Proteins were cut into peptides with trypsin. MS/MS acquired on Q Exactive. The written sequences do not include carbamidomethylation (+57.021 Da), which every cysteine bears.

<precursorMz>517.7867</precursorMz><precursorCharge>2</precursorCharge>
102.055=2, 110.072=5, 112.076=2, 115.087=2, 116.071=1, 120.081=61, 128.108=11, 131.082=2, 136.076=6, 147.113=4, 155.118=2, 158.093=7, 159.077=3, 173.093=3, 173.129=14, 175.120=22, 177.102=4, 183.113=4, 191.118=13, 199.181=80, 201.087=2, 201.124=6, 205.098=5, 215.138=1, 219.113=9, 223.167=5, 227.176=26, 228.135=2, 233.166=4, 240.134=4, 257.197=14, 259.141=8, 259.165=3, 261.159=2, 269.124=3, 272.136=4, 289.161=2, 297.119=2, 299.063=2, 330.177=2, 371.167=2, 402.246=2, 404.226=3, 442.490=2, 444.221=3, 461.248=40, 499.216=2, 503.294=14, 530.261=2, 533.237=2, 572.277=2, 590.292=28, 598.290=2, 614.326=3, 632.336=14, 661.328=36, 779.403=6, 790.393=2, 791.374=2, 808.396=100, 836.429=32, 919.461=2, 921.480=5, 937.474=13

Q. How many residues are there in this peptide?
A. 10 amino acid residues.

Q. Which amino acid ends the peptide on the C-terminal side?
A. Arginine, R.

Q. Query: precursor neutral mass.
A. That works out to 1033.559 Da: (m/z − 1.00728) × 2.

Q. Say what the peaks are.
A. y1+ +R 175.12, y4+ +GAT 404.23, y5+ +G 461.25, y6+ +E 590.29, y7+ +A 661.33, y8+ +F 808.40, y9+ +I 921.48, b2+ +II 227.18, y1-NH3+ 158.09, y2-NH3+ 259.14, y3-NH3+ 330.18, y5-NH3+ 444.22, y6-H2O+ 572.28, y8-H2O+ 790.39, y8-NH3+ 791.37, a2+ 199.18, internal-AT 173.09, internal-FA-CO 191.12, internal-AE 201.09, internal-FA 219.11, internal-IF-CO 233.17, internal-IF 261.16, imm. E 102.06, imm. F 120.08

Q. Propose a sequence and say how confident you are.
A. {"IIFAEGGATR": 0.99}
Probably co-isolated: VTGFETLNR (2+, m/z 518.78): b2+ 201.12, y2+ 289.16, y3+ 402.25, y4+ 503.29, y5+ 632.34, y6+ 779.40, y7+ 836.43, y8+ 937.47